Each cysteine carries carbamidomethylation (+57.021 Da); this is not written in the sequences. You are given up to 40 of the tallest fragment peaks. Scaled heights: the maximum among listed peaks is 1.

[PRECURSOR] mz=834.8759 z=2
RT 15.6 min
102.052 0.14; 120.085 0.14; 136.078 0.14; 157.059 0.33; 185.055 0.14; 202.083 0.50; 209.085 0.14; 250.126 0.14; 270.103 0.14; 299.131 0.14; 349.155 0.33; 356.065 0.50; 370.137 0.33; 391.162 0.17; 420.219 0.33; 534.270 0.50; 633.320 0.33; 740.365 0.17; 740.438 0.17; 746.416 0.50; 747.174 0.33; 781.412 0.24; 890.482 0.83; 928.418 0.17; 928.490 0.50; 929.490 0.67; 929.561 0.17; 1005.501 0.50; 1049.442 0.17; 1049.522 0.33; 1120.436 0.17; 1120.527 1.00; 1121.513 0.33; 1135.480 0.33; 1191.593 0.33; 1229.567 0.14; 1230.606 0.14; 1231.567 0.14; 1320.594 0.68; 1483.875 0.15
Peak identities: y4 (420.219), y5 (534.270), y6 (633.320), y7 (746.416), y9 (890.482), y10 (1005.501), y11 (1120.527), y13 (1320.594), b2 (202.083), b3 (349.155), b11 (1135.480), b2-NH3 (185.055), int. NFE (391.162)
ID: SNFEADDGSLVNTSGR
How sure: 99%
Molecular formula: C67H105N21O29
Theoretical neutral mass: 1667.7387 Da
Error: -0.9 ppm
Matched intensity: 49%
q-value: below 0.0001
Observed mass: 1667.737 Da
Residues the ladder does not order: S1-N2, E4-A5, G8-S9, T13-R16

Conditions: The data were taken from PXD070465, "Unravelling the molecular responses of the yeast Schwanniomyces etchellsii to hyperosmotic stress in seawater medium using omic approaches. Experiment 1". Conditions of this sample: organism: Schwanniomyces etchellsii; strain: CECT 11406; material: yeast cells. Digestion was done with trypsin. Note that the instrument was TripleTOF 6600+.